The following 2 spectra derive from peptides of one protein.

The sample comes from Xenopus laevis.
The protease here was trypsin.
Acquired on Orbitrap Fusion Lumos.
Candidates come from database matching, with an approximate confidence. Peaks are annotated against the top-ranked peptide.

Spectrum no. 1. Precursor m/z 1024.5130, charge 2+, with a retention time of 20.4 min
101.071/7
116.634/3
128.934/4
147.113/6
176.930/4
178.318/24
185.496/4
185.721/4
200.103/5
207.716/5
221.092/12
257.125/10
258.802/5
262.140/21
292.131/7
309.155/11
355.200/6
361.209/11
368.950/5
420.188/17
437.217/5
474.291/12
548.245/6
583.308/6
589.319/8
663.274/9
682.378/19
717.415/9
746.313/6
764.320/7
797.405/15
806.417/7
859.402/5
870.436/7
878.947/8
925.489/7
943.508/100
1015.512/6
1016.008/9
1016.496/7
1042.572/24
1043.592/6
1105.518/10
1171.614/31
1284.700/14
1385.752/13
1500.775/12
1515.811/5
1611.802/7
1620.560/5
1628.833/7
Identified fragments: 147.113 y1 +K; 262.140 y2 +D; 361.209 y3 +V; 474.291 y4 +L; 589.319 y5 +D; 717.415 y6 +K; 943.508 y8 +PE; 1042.572 y9 +V; 1171.614 y10 +E; 1284.700 y11 +I; 1385.752 y12 +T; 1500.775 y13 +D; 1628.833 y14 +Q; 878.947 y15++ +Q; 221.092 b2 +YG; 292.131 b3 +A; 420.188 b4 +Q; 548.245 b5 +Q; 663.274 b6 +D; 764.320 b7 +T; 1105.518 b10 +IEV; 925.489 y8-H2O; 1611.802 y14-NH3; 806.417 y14-NH3++; 870.436 y15-NH3++; 746.313 b7-H2O; 859.402 b8-H2O; 1015.512 prec-H2O++; 1016.008 prec-NH3++; 200.103 AQ internal; 257.125 QQ internal; 355.200 PEK internal; 583.308 PEKDL internal; 682.378 PEKDLV internal; 101.071 Imm-Q
Top hit: YGAQQDTIEVPEKDLVDK, 0.99

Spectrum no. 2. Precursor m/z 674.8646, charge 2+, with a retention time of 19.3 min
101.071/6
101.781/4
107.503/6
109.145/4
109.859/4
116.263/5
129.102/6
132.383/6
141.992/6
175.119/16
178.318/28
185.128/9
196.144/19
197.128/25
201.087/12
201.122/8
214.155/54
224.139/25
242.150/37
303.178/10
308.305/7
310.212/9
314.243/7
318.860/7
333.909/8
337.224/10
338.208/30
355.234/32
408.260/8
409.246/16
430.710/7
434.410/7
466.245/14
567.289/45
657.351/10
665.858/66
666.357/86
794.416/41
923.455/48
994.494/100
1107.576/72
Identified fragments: 175.119 y1 +R; 303.178 y2 +Q; 466.245 y3 +Y; 567.289 y4 +T; 666.357 y5 +V; 794.416 y6 +Q; 923.455 y7 +E; 994.494 y8 +A; 1107.576 y9 +I; 242.150 b2 +QL; 355.234 b3 +I; 224.139 b2-H2O; 337.224 b3-H2O; 338.208 b3-NH3; 408.260 b4-H2O; 409.246 b4-NH3; 101.071 a1; 214.155 a2; 665.858 prec-H2O++; 185.128 IA internal; 201.087 AE internal; 201.122 VT internal
Top hit: QLIAEQVTYQR, 0.99

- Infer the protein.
  DNA replication licensing factor mcm2 (mcm2, P55861).

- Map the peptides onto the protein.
  QLIAEQVTYQR (820-830), YGAQQDTIEVPEKDLVDK (833-850).

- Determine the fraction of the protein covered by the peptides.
  29 of 886 residues covered (3%).